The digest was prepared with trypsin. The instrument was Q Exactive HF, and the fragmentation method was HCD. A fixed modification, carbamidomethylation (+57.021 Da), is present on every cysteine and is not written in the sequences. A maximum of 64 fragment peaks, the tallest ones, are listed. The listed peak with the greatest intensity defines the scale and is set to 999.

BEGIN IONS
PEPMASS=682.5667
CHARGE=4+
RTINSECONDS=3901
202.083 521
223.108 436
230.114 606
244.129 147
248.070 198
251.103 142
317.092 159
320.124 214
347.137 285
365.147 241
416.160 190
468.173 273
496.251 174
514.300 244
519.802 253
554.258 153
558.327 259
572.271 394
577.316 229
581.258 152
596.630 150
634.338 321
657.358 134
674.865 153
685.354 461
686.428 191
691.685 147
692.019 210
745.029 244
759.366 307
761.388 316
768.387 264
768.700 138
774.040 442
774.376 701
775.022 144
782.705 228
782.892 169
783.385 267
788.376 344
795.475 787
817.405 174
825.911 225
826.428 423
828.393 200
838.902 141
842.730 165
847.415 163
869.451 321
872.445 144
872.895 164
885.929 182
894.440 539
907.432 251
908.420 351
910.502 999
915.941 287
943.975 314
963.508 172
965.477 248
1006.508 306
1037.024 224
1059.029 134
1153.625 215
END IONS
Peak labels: no ion series assigned
Ranked matches: unknown